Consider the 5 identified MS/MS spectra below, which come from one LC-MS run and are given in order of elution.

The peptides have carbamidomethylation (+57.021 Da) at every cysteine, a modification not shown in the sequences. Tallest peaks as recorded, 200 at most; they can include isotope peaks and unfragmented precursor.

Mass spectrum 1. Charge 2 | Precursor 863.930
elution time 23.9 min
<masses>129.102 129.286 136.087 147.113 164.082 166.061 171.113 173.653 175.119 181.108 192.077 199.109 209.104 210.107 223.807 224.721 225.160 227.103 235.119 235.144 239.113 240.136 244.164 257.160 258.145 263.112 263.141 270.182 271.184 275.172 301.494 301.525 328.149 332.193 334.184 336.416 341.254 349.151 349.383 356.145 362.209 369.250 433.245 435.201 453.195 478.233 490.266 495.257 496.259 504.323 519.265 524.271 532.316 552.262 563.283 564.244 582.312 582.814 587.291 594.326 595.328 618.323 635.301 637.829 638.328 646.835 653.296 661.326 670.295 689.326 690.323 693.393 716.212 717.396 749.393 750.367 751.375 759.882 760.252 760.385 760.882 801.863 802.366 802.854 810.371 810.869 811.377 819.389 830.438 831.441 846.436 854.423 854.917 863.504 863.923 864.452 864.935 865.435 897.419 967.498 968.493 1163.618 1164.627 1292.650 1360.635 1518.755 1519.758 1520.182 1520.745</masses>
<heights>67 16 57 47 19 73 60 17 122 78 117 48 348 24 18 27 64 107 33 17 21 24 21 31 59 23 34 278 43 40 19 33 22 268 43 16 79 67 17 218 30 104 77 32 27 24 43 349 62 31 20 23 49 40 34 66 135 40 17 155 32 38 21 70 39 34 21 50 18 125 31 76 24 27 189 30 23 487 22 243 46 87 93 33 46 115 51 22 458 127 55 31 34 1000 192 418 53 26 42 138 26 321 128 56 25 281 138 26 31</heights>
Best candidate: AHPEEPVHPGIGTTER [0.90]
Modified residues: none | Backbone bonds with an ion: 7 of 15 | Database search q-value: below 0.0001 | Protein: Sugar phosphate isomerase/epimerase (OGH68_12450, A0ABY6I5U6) | Order not shown by the fragments: A1-H2, P3-E4, P6-V7, P9-I11, G12-E15
Explained peaks: 759.882 = y(14)^2+, 830.438 = y(8), 209.104 = b(2), 1163.618 = y(11), 1518.755 = y(14), 760.385 = y(14)^2+ M+1, 356.145 = int. PEE, 967.498 = y(9), 1519.758 = y(14) M+1, 582.312 = y(11)^2+, 1164.627 = y(11) M+1, 831.441 = y(8) M+1, 689.326 = int. PEEPVH, 175.119 = y(1), 181.108 = a(2), 637.829 = y(12)-18^2+, 564.244 = b(5), 1292.650 = y(12), 760.882 = y(14)^2+ M+2, 897.419 = b(8), 582.814 = y(11)^2+ M+1, 638.328 = y(12)-18^2+ M+1, 563.283 = y(5), 646.835 = y(12)^2+, 435.201 = b(4), 690.323 = int. PEEPVH M+1, 453.195 = int. PEEP, 968.493 = y(9) M+1, 210.107 = b(2) M+1

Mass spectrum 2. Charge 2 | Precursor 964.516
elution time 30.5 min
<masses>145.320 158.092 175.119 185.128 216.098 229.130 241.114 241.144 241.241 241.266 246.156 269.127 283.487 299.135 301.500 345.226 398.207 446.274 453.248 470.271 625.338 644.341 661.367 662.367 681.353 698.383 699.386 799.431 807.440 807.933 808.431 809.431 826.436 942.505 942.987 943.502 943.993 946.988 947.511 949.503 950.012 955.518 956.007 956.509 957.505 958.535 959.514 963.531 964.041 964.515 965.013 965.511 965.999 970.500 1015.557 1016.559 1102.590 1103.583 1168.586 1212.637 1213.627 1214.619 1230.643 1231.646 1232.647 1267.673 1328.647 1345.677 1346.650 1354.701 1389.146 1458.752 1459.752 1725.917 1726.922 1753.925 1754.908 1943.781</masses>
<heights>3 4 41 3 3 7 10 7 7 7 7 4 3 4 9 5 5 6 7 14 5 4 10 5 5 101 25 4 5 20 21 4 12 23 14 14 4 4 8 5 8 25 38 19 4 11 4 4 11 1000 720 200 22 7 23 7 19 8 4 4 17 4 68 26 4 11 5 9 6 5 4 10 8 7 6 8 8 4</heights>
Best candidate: IAERLDQSGPTVSQTVAR [0.99]
Modified residues: none | Backbone bonds with an ion: 15 of 17 | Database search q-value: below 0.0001 | Protein: Metal-dependent transcriptional regulator (OGH68_15805, A0ABY6I7T7) | Order not shown by the fragments: I1-A2, P10-T11
Explained peaks: 964.515 = prec^2+, 965.013 = prec^2+ M+1, 965.511 = prec^2+ M+2, 698.383 = b(6), 1230.643 = y(12), 175.119 = y(1), 956.007 = prec-17^2+, 1231.646 = y(12) M+1, 955.518 = prec-18^2+, 699.386 = b(6) M+1, 1015.557 = y(10), 942.505 = a(9), 808.431 = y(15)^2+ M+1, 807.933 = y(15)^2+, 1102.590 = y(11), 956.509 = prec-17^2+ M+1, 1213.627 = y(12)-17, 470.271 = b(4), 943.502 = a(9) M+1, 826.436 = b(7), 1267.673 = b(12), 958.535 = y(9), 1458.752 = y(14), 661.367 = y(6), 1345.677 = y(13), 1753.925 = b(17), 1459.752 = y(14) M+1, 229.130 = y(2)-17, 1725.917 = y(16)-18, 453.248 = b(4)-17, 1016.559 = y(10) M+1, 970.500 = b(9), 246.156 = y(2), 1726.922 = y(16)-18 M+1, 446.274 = y(4), 681.353 = b(6)-17, 1328.647 = y(13)-17, 345.226 = y(3), 625.338 = b(12)-18^2+, 1354.701 = b(13), 662.367 = y(6) M+1, 158.092 = y(1)-17, 1212.637 = y(12)-18, 799.431 = y(15)-17^2+, 1168.586 = b(11), 644.341 = y(6)-17, 1232.647 = y(12) M+2, 216.098 = int. QS, 185.128 = b(2)

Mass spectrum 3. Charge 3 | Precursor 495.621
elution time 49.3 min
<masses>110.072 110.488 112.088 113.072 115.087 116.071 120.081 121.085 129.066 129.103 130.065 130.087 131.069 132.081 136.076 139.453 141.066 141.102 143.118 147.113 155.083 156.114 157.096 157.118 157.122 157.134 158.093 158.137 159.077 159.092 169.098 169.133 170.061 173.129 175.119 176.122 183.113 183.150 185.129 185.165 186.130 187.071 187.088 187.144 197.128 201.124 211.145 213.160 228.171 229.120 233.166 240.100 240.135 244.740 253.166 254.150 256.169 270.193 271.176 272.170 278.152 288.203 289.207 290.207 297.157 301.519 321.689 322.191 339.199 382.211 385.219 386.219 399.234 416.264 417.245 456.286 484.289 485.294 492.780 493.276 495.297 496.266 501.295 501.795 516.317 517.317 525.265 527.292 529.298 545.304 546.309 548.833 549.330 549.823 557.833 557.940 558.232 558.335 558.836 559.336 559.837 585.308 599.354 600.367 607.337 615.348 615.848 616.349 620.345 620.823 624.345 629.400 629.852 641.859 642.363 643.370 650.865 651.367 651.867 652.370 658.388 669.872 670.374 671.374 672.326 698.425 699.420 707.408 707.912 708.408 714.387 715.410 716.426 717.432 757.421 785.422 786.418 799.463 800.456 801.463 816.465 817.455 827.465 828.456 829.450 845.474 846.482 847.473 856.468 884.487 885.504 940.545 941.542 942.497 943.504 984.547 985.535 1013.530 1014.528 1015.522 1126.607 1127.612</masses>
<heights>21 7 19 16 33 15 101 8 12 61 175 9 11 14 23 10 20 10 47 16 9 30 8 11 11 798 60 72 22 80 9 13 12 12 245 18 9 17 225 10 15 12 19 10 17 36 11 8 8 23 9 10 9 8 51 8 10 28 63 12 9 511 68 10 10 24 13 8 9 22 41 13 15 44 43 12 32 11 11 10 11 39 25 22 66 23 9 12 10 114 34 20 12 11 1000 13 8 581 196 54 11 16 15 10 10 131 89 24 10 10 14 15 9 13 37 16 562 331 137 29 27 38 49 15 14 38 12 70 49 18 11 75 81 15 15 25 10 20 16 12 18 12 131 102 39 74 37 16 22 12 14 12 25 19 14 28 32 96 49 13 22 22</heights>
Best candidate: ALADIRESIVELR [0.99]
Modified residues: none | Backbone bonds with an ion: 12 of 12 | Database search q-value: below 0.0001 | Order not shown by the fragments: none
Explained peaks: 557.833 = y(9)^2+, 157.134 = a(2), 558.335 = y(9)^2+ M+1, 650.865 = y(11)^2+, 288.203 = y(2), 651.367 = y(11)^2+ M+1, 175.119 = y(1), 185.129 = b(2), 558.836 = y(9)^2+ M+2, 651.867 = y(11)^2+ M+2, 827.465 = y(7)-18, 615.348 = y(10)^2+, 828.456 = y(7)-17, 615.848 = y(10)^2+ M+1, 716.426 = y(6), 845.474 = y(7), 158.137 = a(2) M+1, 707.408 = y(12)^2+, 289.207 = y(2) M+1, 516.317 = y(4), 271.176 = y(2)-17, 158.093 = y(1)-17, 559.336 = y(9)^2+ M+3, 707.912 = y(12)^2+ M+1, 417.245 = y(3), 385.219 = int. DIR, 698.425 = y(6)-18, 846.482 = y(7) M+1, 201.124 = int. SI, 652.370 = y(11)^2+ M+3, 270.193 = y(2)-18, 984.547 = y(8)-17, 501.295 = y(8)^2+, 616.349 = y(10)^2+ M+2, 229.120 = int. DI, 517.317 = y(4) M+1, 501.795 = y(8)^2+ M+1, 159.077 = int. AD-28, 548.833 = y(9)-18^2+, 112.088 = imm. R-17, 708.408 = y(12)^2+ M+2, 176.122 = y(1) M+1, 186.130 = b(2) M+1, 629.400 = y(5), 717.432 = y(6) M+1, 399.234 = y(3)-18, 641.859 = y(11)-18^2+, 386.219 = int. DIR M+1, 549.330 = y(9)-18^2+ M+1, 173.129 = int. SI-28, 187.071 = int. AD, 492.780 = y(8)-17^2+, 185.165 = int. IV-28, 256.169 = b(3), 183.113 = int. SI-18, 228.171 = a(3), 213.160 = int. IV

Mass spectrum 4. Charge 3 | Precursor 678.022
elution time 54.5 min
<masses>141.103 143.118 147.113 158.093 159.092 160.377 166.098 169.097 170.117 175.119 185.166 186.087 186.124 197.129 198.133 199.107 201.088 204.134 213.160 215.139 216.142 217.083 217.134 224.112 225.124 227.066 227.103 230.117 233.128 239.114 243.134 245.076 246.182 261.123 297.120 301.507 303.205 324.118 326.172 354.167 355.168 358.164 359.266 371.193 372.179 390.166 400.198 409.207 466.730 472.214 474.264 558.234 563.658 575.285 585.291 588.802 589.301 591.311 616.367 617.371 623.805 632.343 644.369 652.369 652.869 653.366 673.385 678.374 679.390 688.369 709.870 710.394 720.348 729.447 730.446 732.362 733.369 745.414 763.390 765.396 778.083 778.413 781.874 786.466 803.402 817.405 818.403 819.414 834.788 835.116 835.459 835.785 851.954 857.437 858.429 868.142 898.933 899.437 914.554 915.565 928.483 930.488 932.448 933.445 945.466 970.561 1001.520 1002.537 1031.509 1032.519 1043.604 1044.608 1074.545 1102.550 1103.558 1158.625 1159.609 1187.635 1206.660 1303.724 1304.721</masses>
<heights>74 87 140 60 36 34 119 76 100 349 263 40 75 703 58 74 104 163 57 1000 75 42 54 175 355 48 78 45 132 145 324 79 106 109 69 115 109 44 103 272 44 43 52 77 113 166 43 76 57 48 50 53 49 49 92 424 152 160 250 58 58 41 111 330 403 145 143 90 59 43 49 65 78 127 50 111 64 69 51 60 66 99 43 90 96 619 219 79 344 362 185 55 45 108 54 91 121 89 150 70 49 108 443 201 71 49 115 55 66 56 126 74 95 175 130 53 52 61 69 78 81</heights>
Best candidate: RGEELFAEVALPETVTDR [0.99]
Modified residues: none | Backbone bonds with an ion: 11 of 17 | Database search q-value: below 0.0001 | Order not shown by the fragments: R1-E4, T14-D17
Explained peaks: 817.405 = y(7), 932.448 = b(8), 175.119 = y(1), 818.403 = y(7) M+1, 933.445 = b(8) M+1, 1102.550 = b(10), 591.311 = y(5), 1103.558 = b(10) M+1, 1001.520 = y(9), 732.362 = b(6), 930.488 = y(8), 803.402 = b(7), 585.291 = b(5), 720.348 = y(6), 371.193 = int. AEVA, 409.207 = y(7)^2+, 1031.509 = b(9), 733.369 = b(6) M+1, 158.093 = y(1)-17, 466.730 = b(8)^2+, 1032.519 = b(9) M+1, 763.390 = b(14)-17^2+, 472.214 = b(4), 400.198 = y(7)-18^2+

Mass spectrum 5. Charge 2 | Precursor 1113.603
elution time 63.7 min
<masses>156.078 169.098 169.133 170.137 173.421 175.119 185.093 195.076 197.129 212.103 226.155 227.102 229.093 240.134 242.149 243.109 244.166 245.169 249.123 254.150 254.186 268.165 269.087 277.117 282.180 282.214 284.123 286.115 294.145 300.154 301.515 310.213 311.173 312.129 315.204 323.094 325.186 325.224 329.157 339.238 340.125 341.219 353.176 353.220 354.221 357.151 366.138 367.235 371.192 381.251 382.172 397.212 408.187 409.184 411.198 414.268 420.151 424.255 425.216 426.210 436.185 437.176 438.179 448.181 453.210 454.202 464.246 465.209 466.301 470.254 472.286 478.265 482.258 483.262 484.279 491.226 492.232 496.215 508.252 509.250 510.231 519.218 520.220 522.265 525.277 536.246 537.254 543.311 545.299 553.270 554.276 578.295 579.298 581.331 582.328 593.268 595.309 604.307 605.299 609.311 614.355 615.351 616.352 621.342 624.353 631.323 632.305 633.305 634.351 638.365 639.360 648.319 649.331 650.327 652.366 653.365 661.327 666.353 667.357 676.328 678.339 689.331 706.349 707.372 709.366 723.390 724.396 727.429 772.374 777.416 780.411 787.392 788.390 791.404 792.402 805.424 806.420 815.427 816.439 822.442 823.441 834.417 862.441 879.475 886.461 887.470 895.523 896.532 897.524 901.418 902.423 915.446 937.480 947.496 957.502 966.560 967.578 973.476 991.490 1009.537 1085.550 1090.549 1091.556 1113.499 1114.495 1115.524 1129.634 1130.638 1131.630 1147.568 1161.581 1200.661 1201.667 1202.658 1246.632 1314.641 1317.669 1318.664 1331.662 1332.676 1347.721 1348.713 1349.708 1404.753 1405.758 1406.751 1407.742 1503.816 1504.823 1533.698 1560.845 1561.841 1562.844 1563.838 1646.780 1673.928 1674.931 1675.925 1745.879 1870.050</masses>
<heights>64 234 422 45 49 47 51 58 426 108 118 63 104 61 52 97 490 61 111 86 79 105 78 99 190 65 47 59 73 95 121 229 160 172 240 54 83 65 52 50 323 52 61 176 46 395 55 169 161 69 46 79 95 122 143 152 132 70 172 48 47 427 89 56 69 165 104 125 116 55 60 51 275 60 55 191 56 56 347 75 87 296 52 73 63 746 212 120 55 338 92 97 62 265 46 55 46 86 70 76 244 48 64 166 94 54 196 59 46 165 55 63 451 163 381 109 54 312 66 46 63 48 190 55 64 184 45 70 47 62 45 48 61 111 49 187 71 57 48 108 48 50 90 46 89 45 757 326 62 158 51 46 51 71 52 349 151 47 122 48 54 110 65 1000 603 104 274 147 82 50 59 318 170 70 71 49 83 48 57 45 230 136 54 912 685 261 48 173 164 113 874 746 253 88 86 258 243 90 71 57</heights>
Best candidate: AGNNPVIGVGFAYAPAIAEVAPK [0.99]
Modified residues: none | Backbone bonds with an ion: 18 of 22 | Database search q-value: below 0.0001 | Protein: BMP family ABC transporter substrate-binding protein (OGH68_22815, A0ABY6IAH3) | Order not shown by the fragments: A1-N3, P15-A16, P22-K23
Explained peaks: 1404.753 = y(14), 1560.845 = y(16), 895.523 = y(9), 536.246 = b(6)-17, 1561.841 = y(16) M+1, 1405.758 = y(14) M+1, 244.166 = y(2), 649.331 = b(7)-17, 437.176 = b(5)-17, 197.129 = int. PV, 169.133 = int. PV-28, 357.151 = b(4), 966.560 = y(10), 553.270 = b(6), 896.532 = y(9) M+1, 340.125 = b(4)-17, 1200.661 = y(12), 666.353 = b(7), 482.258 = int. PAIAE, 1129.634 = y(11), 581.331 = int. PAIAEV, 1406.751 = y(14) M+2, 1673.928 = y(17), 1562.844 = y(16) M+2, 614.355 = y(6), 1674.931 = y(17) M+1, 315.204 = y(3), 169.098 = int. AP, 1347.721 = y(13), 310.213 = int. PVI, 537.254 = b(6)-17 M+1, 706.349 = b(8)-17, 282.180 = int. PAI, 805.424 = b(9)-17, 723.390 = b(8), 353.220 = int. APAI, 1503.816 = y(15), 425.216 = int. NNPV, 1201.667 = y(12) M+1, 367.235 = int. PVIG, 454.202 = b(5), 638.365 = a(7), 1504.823 = y(15) M+1, 371.192 = int. AEVA, 311.173 = int. NPV, 414.268 = y(4), 1130.638 = y(11) M+1, 1348.713 = y(13) M+1, 543.311 = y(5), 226.155 = y(2)-18, 466.301 = int. PVIGV, 822.442 = b(9), 212.103 = int. NP, 268.165 = int. VAP, 229.093 = int. NN, 243.109 = b(3), 300.154 = int. AEV, 554.276 = b(6) M+1, 862.441 = b(10)-17, 1675.925 = y(17) M+2, 438.179 = b(5)-17 M+1, 1563.838 = y(16) M+3, 806.420 = b(9)-17 M+1, 727.429 = y(7), 424.255 = int. NPVI, 453.210 = int. FAYA, 667.357 = b(7) M+1, 525.277 = a(6), 245.169 = y(2) M+1, 240.134 = int. APA, 483.262 = int. PAIAE M+1, 286.115 = int. GNN, 1870.050 = y(19), 1331.662 = b(14), 1349.708 = y(13) M+2, 329.157 = a(4), 1314.641 = b(14)-17, 426.210 = a(5), 823.441 = b(9) M+1, 436.185 = b(5)-18, 354.221 = int. APAI M+1, 382.172 = int. FAY, 879.475 = b(10), 1332.676 = b(14) M+1, 724.396 = b(8) M+1, 170.137 = int. PV-28 M+1

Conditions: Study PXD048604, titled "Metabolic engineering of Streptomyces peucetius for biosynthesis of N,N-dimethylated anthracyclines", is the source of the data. This sample is of Streptomyces peucetius subsp. caesius origin. The sample was digested using trypsin. The peptide ions were fragmented by HCD; the mass spectrometer was Q Exactive HF.